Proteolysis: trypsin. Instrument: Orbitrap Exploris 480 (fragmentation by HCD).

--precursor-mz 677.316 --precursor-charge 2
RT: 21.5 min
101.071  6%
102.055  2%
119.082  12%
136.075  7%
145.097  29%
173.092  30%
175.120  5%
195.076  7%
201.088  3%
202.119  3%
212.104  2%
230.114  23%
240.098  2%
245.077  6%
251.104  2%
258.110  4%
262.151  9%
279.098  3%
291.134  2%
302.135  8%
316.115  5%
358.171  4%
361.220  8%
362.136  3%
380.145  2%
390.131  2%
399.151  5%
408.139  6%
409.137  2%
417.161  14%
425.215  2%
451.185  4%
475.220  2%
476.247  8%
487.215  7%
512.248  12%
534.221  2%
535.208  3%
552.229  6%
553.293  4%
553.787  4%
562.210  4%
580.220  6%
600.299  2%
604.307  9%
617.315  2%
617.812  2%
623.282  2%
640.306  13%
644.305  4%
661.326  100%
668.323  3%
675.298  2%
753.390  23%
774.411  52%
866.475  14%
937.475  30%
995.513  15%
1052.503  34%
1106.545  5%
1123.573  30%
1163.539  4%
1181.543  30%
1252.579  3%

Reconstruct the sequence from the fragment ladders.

Since the precursor at m/z 677.316 has charge 2+, its neutral mass is 1352.617 Da.

For the y series, read from the C-terminus and start from water plus a proton (19.018):
y1 175.120: +156.102 = R
y2 262.151: +87.031 = S
y3 361.220: +99.069 = V
y4 476.247: +115.027 = D
y5 604.307: +128.060 = Q
y6 661.326: +57.019 = G
y7 774.411: +113.085 = L/I
y8 937.475: +163.064 = Y
y9 1052.503: +115.028 = D
y10 1181.543: +129.040 = E
y11 1252.579: +71.036 = A
Step from the last y ion to MH+: 101.05 = T

b series, read from the N-terminus, beginning at a proton (1.007):
b2 173.092: +172.085 = a mass that would fit A + T
b3 302.135: +129.043 = E
b4 417.161: +115.026 = D
b5 580.220: +163.059 = Y

TAEDYLGQDVSR, calculated mass 1352.621 Da, is the peptide that was matched. The masses do not tell L from I, so that choice is not read from the ladders.

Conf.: near certain
Identified fragments: 175.120 y1 | 262.151 y2 | 361.220 y3 | 476.247 y4 | 604.307 y5 | 661.326 y6 | 774.411 y7 | 937.475 y8 | 1052.503 y9 | 1181.543 y10 | 1252.579 y11 | 173.092 b2 | 302.135 b3 | 417.161 b4 | 580.220 b5 | 644.305 y6-NH3 | 1163.539 y10-H2O | 399.151 b4-H2O | 562.210 b5-H2O | 675.298 b6-H2O | 145.097 a2 | 552.229 a5 | 201.088 AE internal | 245.077 ED internal | 251.104 DY-CO internal | 279.098 DY internal | 316.115 AED internal | 390.131 EDY-H2O internal | 408.139 EDY internal | 101.071 imm(Q) | 102.055 imm(E) | 136.075 imm(Y)
Apparently also in the isolation window: TQQEILQSYSR (2+, m/z 676.85): 230.114 b2 | 358.171 b3 | 425.215 y3 | 487.215 b4 | 512.248 y4 | 600.299 b5 | 640.306 y5 | 753.390 y6 | 866.475 y7 | 995.513 y8 | 1123.573 y9